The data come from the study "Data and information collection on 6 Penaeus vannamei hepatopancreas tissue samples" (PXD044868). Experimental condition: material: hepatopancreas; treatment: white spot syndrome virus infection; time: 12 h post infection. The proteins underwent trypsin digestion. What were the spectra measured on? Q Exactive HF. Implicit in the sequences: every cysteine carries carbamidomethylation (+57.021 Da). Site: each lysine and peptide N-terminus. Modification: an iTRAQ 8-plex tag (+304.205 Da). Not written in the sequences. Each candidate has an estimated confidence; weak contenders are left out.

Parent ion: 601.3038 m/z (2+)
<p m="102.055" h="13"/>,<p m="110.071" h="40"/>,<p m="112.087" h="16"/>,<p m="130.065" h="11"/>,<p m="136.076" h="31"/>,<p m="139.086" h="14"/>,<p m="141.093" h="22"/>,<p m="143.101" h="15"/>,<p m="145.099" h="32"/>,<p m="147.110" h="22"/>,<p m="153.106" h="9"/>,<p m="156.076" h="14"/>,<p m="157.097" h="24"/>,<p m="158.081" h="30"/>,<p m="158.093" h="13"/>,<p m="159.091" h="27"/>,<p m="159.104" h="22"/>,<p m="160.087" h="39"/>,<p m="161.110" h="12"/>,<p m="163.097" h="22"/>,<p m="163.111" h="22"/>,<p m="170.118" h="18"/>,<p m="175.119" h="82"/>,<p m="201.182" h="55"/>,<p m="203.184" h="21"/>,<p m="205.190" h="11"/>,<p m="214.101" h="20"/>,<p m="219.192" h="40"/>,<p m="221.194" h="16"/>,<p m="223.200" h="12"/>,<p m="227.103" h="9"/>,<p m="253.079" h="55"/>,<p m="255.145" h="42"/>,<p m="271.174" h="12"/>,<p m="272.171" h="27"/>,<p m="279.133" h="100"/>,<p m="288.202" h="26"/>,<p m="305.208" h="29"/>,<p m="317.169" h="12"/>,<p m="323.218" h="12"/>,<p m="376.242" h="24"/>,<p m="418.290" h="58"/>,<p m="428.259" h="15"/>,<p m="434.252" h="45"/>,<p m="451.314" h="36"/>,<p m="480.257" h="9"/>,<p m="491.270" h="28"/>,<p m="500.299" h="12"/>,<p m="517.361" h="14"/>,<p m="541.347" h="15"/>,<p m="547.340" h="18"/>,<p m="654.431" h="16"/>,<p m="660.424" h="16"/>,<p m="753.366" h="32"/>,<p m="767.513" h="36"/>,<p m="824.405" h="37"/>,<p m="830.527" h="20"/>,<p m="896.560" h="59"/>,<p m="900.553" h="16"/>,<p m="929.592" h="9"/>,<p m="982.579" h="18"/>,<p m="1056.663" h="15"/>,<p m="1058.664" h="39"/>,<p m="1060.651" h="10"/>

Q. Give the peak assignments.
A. {"y2": 279.133, "b1": 376.242, "b2": 491.270, "b4": 753.366, "b5": 824.405, "imm. Y": 136.076, "intact tag": 305.208}

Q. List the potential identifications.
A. ADFDAVPY [fairly high, 95%]

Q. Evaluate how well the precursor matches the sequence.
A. Theory gives m/z 601.3058; the error is then -3.3 ppm.

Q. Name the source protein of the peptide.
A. Uncharacterized protein (C7M84_008705, A0A3R7PIC1), residues 42 to 49.

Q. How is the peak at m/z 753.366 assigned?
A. Ion b4 is the peak at m/z 753.366: the first 4 residues (ADFD), charge 1+.

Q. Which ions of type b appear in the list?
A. b1, b2, b4 and b5.